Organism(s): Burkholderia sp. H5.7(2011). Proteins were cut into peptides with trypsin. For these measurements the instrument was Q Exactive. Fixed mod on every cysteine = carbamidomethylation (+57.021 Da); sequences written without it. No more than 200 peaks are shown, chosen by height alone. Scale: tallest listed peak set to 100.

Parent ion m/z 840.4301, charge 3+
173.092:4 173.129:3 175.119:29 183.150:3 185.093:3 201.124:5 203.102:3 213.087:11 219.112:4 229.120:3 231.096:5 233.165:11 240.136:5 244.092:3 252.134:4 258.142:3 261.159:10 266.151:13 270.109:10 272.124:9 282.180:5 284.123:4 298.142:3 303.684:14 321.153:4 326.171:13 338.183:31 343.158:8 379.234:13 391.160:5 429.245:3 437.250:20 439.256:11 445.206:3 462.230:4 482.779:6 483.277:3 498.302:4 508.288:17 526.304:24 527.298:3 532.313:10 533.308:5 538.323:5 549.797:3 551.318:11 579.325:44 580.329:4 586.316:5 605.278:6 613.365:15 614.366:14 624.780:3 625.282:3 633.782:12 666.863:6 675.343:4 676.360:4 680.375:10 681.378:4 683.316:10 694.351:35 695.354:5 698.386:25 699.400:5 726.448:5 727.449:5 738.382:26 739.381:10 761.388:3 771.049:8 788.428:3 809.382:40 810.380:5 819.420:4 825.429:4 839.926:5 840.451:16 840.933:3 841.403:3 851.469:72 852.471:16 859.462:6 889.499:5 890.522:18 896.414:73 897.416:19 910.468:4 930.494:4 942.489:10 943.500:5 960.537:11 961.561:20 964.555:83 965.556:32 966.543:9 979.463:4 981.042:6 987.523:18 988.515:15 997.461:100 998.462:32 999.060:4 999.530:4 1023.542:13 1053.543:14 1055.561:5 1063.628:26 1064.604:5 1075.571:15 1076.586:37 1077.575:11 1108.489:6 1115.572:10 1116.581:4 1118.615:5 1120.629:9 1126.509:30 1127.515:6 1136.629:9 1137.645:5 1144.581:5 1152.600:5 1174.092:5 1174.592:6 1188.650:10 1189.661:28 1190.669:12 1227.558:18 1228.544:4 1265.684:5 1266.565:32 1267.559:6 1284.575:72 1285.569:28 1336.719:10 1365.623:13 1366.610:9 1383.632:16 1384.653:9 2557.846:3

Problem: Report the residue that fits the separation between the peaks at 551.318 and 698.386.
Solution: Measured gap 147.068 versus residue mass 147.068: a match to phenylalanine (F).

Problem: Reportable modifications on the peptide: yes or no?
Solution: The answer is no.

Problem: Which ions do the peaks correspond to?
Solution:
| m/z | ion |
|---|---|
| 175.119 | y1 +R |
| 338.183 | y2 +Y |
| 437.250 | y3 +V |
| 508.288 | y4 +A |
| 579.325 | y5 +A |
| 694.351 | y6 +D |
| 809.382 | y7 +D |
| 896.414 | y8 +S |
| 997.461 | y9 +T |
| 1126.509 | y10 +E |
| 1227.558 | y11 +T |
| 1284.575 | y12 +G |
| 1383.632 | y13 +V |
| 1174.092 | y22++ |
| 173.092 | b2 +AT |
| 551.318 | b6 |
| 698.386 | b7 +F |
| 910.468 | b9 +PD |
| 1023.542 | b10 +L |
| 1136.629 | b11 +L |
| 321.153 | y2-NH3 |
| 1108.489 | y10-H2O |
| 605.278 | y11-H2O++ |
| 1266.565 | y12-H2O |
| 633.782 | y12-H2O++ |
| 1365.623 | y13-H2O |
| 1366.610 | y13-NH3 |
| 683.316 | y13-H2O++ |
| 252.134 | b3-H2O |
| 533.308 | b6-H2O |
| 680.375 | b7-H2O |
| 1118.615 | b11-H2O |
| 185.093 | PD-CO internal |
| 201.124 | DL-CO internal |
| 203.102 | TE-CO internal |
| 213.087 | PD internal |
| 229.120 | DL internal |
| 231.096 | TE internal |
| 233.165 | LF-CO internal |
| 240.136 | VGT-H2O internal |
| 258.142 | VGT internal |
| 261.159 | LF internal |
| 266.151 | PPA internal |
| 282.180 | PAL internal |
| 326.171 | PDL internal |
| 379.234 | PPAL internal |
| 439.256 | PDLL internal |
| 526.304 | PPALF internal |
| 538.323 | PDLLV internal |
| 580.329 | y5 iso1 |
| 681.378 | b7-H2O iso1 |
| 695.354 | y6 iso1 |
| 810.380 | y7 iso1 |
| 897.416 | y8 iso1 |
| 998.462 | y9 iso1 |
| 1127.515 | y10 iso1 |
| 1174.592 | y22++ iso1 |
| 1267.559 | y12-H2O iso1 |
| 1285.569 | y12 iso1 |

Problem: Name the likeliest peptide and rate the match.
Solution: ATPPALFPDLLVGTETSDDAAVYR - 0.99

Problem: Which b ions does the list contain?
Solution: b2, b6, b7, b9, b10 and b11.

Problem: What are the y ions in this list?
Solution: y1, y2, y3, y4, y5, y6, y7, y8, y9, y10, y11, y12, y13 and y22.

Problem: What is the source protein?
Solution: Selenide, water dikinase (selD, A0A1B4Q3A5, Burkholderia cepacia), residues 42 to 65; it is shared, with other genes numbering 1.